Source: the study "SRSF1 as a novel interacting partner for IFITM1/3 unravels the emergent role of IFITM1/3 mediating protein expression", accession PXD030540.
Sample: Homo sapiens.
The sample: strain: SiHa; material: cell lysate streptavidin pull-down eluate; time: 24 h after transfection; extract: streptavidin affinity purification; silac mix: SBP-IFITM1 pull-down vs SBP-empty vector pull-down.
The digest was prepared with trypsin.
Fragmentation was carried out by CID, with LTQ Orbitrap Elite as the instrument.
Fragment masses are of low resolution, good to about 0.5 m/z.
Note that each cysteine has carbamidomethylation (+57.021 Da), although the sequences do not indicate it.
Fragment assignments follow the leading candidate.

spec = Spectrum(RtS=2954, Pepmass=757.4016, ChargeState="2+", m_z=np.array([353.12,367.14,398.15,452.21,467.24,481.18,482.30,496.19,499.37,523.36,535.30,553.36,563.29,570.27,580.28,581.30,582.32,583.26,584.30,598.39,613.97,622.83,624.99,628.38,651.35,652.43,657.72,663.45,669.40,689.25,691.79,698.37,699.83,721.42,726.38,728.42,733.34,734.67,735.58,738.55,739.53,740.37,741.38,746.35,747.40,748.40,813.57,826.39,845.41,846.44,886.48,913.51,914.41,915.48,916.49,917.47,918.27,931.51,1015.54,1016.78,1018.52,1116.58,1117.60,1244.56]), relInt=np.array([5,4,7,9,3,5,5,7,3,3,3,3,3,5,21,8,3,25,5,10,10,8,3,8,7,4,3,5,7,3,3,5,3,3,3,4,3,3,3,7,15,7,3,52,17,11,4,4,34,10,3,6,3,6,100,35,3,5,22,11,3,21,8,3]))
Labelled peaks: y3 +ADR(+6) at 367.14, y4 +E at 496.19, y5 +S at 583.26, y6 +Y at 746.35, y7 +V at 845.41, y8 +A at 916.49, y9 +V at 1015.54, y10 +T at 1116.58, y11 +Q at 1244.56, y11^2 at 622.83, b5 at 499.37, b6 +V at 598.39, b7 +A at 669.40, b9 +VY at 931.51, b10 +S at 1018.52, y6-H2O at 728.42, y11-H2O^2 at 613.97, b5-NH3 at 482.30, b6-H2O at 580.28, b7-H2O at 651.35, b9-H2O at 913.51, a6 at 570.27, y5 M+1 at 584.30, y6 M+1 at 747.40, y7 M+1 at 846.44, y8 M+1 at 917.47, y10 M+1 at 1117.60
Candidate peptides:
1. LGVQTVAVYSEADR(+6) [0.99]
PTMs: a heavy SILAC label on R14; Monoisotopic mass: 1512.7880 Da; Error: +0.5 ppm; Intensity explained: 71%; Bonds covered: 9 of 13; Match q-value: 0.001; Protein: Methylcrotonoyl-CoA carboxylase subunit alpha, mitochondrial (MCCC1, Q96RQ3); Residues: 71-84